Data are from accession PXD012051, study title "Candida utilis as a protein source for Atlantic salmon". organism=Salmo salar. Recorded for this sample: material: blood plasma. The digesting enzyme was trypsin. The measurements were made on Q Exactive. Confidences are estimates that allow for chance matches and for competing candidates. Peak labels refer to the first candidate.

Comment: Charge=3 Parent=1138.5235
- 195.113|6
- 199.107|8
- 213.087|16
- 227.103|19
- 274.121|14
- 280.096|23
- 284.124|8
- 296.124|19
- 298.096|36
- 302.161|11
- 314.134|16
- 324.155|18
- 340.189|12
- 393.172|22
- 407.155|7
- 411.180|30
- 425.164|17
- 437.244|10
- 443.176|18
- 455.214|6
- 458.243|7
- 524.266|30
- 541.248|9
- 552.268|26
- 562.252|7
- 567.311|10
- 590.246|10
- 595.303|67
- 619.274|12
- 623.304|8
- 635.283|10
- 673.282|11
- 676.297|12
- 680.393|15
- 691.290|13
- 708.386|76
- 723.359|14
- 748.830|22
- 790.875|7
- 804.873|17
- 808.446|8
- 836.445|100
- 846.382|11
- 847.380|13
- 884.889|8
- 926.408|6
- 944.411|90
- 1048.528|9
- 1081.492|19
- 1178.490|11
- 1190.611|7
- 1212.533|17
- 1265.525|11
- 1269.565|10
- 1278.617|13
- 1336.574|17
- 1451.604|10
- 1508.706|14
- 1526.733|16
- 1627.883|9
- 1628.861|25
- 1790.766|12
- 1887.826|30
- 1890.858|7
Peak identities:
m/z 836.445: b7
m/z 944.411: y8
m/z 708.386: b6
m/z 595.303: b5
m/z 298.096: b2
m/z 524.266: b4
m/z 1887.826: y17
m/z 411.180: b3
m/z 552.268: int PPELD
m/z 280.096: y2
m/z 393.172: b3-18
m/z 296.124: int PDT-18
m/z 227.103: int PE
m/z 443.176: int PDTE
m/z 324.155: int PPE
m/z 1336.574: y12
m/z 1526.733: b13
m/z 213.087: int PD
m/z 314.134: int PDT
m/z 680.393: a6
m/z 1508.706: b13-18
m/z 274.121: int C(cam)I
m/z 1278.617: b11
m/z 691.290: int PDTEFT
m/z 619.274: y5
m/z 1790.766: y16
m/z 340.189: int PEL
m/z 676.297: y6
m/z 1265.525: y11
m/z 1178.490: y10
m/z 567.311: a5
m/z 590.246: int PDTEF
m/z 1451.604: y13
m/z 1048.528: b9
m/z 199.107: int TP
m/z 284.124: int GPE
m/z 623.304: int PPELDA
m/z 808.446: a7
m/z 458.243: b8-18(2+)
m/z 455.214: int PELD
m/z 195.113: int PP
Putative peptide: HC(cam)ILAIQPDTEFTPPELDASSFHMGPELC(cam)T (near certain, 99%)
PTMs: carbamidomethylation on C2 and carbamidomethylation on C29 | Formula: C149H225N37O49S3 | Error: +2.1 ppm | Bonds covered: 18 of 29 | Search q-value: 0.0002 | Observed mass: 3412.549 Da | Order not fixed by the main ion series: H1-C2, P8-D9, T10-E11, F12-T13, P15-L17, S21-F22, H23-M24, P26-L28, C29-T30